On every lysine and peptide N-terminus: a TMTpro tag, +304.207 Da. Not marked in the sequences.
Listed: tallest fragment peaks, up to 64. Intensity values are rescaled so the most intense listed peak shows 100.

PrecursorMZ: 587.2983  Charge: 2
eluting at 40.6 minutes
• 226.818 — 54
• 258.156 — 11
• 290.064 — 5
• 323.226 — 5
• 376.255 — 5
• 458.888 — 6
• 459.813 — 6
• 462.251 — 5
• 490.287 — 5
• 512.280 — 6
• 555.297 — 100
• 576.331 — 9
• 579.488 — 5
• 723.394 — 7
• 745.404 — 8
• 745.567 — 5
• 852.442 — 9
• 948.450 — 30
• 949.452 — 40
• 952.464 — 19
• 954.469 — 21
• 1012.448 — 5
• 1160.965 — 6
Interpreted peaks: b1 +A 376.255, b3 +AE 576.331, b4 +F 723.394, b5 +E 852.442, y2-CH4SO 258.156, prec-CH4SO²⁺ 555.297
Ranked matches:
- AAEFEM(ox)R | highly likely
Chemical formula: C44[13C]7H81N11[15N]2O16S; Error: -0.0 ppm; Cleavages seen: 4 of 6; From protein: Imidazolonepropionase (hutI, Q6MJP9); Neutral mass: 1172.582 Da; Order not fixed by the main ion series: A2-E3, M6-R7

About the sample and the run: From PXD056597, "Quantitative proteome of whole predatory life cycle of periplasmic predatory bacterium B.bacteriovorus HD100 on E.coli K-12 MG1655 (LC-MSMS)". The sample originates from Bdellovibrio bacteriovorus HD100. Experimental condition: strain: HD100 and K-12 MG1655; material: cell pellet; genotype: wild type; medium: Ca/HEPES buffer. Cleaved with trypsin. Note that the instrument was Orbitrap Fusion Lumos.